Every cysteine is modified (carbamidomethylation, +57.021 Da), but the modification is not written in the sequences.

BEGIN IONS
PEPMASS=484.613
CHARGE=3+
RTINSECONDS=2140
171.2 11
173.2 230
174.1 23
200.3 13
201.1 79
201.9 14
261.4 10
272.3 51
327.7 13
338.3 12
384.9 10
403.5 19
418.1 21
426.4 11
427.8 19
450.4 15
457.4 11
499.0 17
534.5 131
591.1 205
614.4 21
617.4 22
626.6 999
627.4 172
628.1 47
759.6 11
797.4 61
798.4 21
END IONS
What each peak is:
534.5 y10^2
591.1 y11^2 +L
626.6 y12^2 +A
418.1 y12^3
201.1 b2 +SL
272.3 b3 +A
617.4 y12-H2O^2
173.2 a2
Shortlist:
  SLALAAAAEHKLEK (prob. 90%)
Elemental formula: C64H110N18O20 | Cleavages seen: 3 of 13 | Precursor neutral mass: 1450.817 Da | Residues the ladder does not order: S1-L2, A5-K14

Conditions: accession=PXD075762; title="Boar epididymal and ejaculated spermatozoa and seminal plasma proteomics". organism=Sus scrofa domesticus. The sample: strain: Pietrain; material: ejaculated spermatozoa; health: mature fertile; fraction: gel band 17; extract: SDS extraction, SDS-PAGE in-gel tryptic digest. The digesting enzyme was trypsin. Mass spectrometer: LTQ Orbitrap Velos. Fragmentation method: CID. The fragment scans are low resolution (about ±0.5 m/z).